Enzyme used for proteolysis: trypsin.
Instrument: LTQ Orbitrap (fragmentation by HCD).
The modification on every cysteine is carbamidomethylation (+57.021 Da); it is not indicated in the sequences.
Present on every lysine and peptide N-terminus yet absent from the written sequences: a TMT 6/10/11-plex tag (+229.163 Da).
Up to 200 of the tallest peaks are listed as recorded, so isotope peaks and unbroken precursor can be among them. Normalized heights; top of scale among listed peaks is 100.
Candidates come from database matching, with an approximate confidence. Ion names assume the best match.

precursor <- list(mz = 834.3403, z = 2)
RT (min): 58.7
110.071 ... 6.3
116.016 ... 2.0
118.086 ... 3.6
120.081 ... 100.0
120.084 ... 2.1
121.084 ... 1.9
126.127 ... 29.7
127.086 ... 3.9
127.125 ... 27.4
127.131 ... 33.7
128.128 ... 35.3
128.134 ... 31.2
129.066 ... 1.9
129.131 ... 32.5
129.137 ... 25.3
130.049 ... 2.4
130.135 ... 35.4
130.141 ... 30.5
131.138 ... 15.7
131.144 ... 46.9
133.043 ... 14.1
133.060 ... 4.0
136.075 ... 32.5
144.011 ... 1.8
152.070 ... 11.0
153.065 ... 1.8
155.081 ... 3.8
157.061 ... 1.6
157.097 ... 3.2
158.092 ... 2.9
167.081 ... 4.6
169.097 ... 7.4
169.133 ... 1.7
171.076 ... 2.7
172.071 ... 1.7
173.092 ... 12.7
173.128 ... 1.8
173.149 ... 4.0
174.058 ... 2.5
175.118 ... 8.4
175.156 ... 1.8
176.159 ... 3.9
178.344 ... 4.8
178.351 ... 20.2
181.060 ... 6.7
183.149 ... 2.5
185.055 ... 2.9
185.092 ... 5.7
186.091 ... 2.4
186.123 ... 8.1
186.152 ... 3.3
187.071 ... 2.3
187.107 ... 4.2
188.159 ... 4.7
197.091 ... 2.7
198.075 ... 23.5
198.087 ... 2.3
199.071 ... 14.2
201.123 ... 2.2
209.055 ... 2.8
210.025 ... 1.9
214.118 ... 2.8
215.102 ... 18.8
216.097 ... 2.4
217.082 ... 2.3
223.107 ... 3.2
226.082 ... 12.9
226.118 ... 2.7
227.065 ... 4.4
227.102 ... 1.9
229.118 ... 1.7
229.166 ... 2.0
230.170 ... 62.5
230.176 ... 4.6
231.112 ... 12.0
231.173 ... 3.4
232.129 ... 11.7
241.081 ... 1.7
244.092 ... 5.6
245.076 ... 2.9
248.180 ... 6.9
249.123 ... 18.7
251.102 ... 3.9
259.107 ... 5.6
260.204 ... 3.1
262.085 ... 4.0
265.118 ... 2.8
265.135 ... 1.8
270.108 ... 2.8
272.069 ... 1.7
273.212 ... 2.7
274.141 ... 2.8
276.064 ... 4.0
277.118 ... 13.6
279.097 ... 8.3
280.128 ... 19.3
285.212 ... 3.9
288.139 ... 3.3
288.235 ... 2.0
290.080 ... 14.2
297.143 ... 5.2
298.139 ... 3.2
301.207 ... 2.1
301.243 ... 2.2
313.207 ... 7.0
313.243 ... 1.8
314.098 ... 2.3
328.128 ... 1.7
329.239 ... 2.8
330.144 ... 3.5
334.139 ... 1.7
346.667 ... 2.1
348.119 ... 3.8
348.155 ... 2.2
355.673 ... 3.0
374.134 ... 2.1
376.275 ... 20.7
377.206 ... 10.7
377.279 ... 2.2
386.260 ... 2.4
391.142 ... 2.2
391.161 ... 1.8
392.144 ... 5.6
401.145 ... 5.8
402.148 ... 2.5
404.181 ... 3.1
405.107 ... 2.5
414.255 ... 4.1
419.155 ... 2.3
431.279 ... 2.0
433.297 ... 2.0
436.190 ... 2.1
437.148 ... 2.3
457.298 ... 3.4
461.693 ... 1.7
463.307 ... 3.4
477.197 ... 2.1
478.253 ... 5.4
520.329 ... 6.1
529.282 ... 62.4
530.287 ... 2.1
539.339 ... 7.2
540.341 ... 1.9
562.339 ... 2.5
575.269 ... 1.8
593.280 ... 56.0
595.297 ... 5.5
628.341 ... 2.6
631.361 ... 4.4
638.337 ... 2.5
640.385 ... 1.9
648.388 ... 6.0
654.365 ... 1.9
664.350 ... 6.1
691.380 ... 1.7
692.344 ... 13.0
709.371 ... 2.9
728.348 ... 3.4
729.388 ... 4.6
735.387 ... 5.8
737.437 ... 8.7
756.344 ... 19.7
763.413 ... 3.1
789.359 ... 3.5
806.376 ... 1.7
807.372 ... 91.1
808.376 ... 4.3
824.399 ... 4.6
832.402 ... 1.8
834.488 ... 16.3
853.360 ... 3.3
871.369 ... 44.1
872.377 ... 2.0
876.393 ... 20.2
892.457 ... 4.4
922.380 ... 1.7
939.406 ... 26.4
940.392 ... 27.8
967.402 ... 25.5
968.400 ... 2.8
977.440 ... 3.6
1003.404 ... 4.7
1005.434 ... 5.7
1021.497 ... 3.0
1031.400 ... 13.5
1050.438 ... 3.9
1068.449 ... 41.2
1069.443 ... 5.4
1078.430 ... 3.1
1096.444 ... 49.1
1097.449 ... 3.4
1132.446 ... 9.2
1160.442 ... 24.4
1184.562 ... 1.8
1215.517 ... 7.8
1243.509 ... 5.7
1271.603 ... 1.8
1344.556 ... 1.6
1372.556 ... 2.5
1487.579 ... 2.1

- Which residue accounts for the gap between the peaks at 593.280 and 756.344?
  A difference of 163.064 is observed; it matches tyrosine (Y), residue mass 163.063.

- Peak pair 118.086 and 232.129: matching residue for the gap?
  Subtraction gives 114.043, which matches the residue mass of asparagine (N) (114.043).

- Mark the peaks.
  118.086 = y1 +V, 232.129 = y2 +N, 377.206 = b1 +M[+15.9949], 478.253 = b2 +T, 593.280 = b3 +D, 756.344 = b4 +Y, 871.369 = b5 +D, 1031.400 = b6 +C, 1160.442 = b7 +E, 214.118 = y2-18, 215.102 = y2-17, 414.255 = b2-64, 529.282 = b3-64, 575.269 = b3-18, 692.344 = b4-64, 807.372 = b5-64, 853.360 = b5-18, 967.402 = b6-64, 1096.444 = b7-64, 1243.509 = b8-64, 1372.556 = b9-64, 728.348 = a4, 1003.404 = a6, 1132.446 = a7, 391.161 = FEN internal, 405.107 = DCE internal, 437.148 = CEF internal, 120.081 = immonium F, 133.043 = immonium C(cam), 136.075 = immonium Y, 230.170 = cleaved tag, 126.127 = reporter ion, 127.125 = reporter ion, 127.131 = reporter ion, 128.128 = reporter ion, 128.134 = reporter ion, 129.131 = reporter ion, 129.137 = reporter ion, 130.135 = reporter ion, 130.141 = reporter ion, 131.138 = reporter ion, 131.144 = reporter ion, 121.084 = immonium F isotope, 231.173 = cleaved tag isotope, 530.287 = b3-64 isotope, 808.376 = b5-64 isotope, 872.377 = b5 isotope, 968.400 = b6-64 isotope, 1097.449 = b7-64 isotope

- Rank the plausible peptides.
  M[+15.9949]TDYDCEFENV
Match probability: 99%
Also possible: none

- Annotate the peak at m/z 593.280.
  m/z 593.280 corresponds to b3, i.e. the first 3 residues (MTD), charge 1+.

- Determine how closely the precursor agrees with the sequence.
  The calculated m/z is 834.3420, so the error is -2.0 ppm.

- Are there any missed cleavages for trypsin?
  No site was missed.